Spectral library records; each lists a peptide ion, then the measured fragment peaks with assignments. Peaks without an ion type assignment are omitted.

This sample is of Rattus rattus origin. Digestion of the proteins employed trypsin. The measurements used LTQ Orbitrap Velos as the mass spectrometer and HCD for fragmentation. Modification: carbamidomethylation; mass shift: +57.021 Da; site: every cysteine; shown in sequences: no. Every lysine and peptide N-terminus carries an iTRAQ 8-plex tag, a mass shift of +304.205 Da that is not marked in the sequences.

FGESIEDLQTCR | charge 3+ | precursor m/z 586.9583
101.071 6 imm. Q
102.055 21 imm. E
133.043 5 imm. C(cam)
158.092 8 y1-NH3
173.129 27 internal SI-CO
175.119 33 y1
187.071 10 internal GE
201.123 23 internal SI
215.139 5 internal IE-CO
227.066 10 internal ED-H2O
242.150 5 internal LQ
243.134 6 internal IE
245.077 12 internal ED
256.093 17 internal GES-H2O
262.086 6 internal TC
273.626 8 y4-H2O++
274.104 5 internal GES
305.209 14 tag ion
318.123 14 y2-NH3
335.150 17 y2
358.160 7 internal IED
418.186 16 y3-H2O
419.167 8 y3-NH3
424.283 15 a1
436.197 47 y3
452.277 81 b1
509.299 40 b2
546.245 31 y4-H2O
547.231 20 y4-NH3
564.256 56 y4
610.347 17 a3
638.342 83 b3
659.329 27 y5-H2O
677.340 54 y5
697.380 21 a4
707.364 90 b4-H2O
725.374 100 b4
774.356 21 y6-H2O
792.367 52 y6
810.463 8 a5
820.449 11 b5-H2O
838.458 17 b5
903.399 30 y7-H2O
921.410 52 y7
967.502 9 b6
1082.528 30 b7
How sure: confident

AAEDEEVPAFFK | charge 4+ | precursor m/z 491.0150
102.055 33 imm. E
141.102 42 internal PA-CO
169.097 54 internal PA
173.092 5 internal AE-CO
201.087 8 internal AE
217.082 11 internal ED-CO
227.067 6 internal ED-H2O
241.081 9 internal EE-H2O
245.077 33 internal ED
259.092 12 internal EE
299.696 9 y2++
305.209 14 tag ion
316.115 4 internal AED
316.166 15 internal PAF
348.251 7 a1
356.110 9 internal EDE-H2O
374.119 21 internal EDE
376.247 99 b1
419.288 7 a2
447.284 48 b2
451.315 100 y1
457.276 9 y5++
576.327 25 b3
598.382 50 y2
691.352 46 b4
745.451 23 y3
792.397 5 a5
816.486 10 y4
820.396 32 b5
913.539 13 y5
921.446 9 a6
931.431 10 b6-H2O
949.437 62 b6
1048.507 20 b7
How sure: confident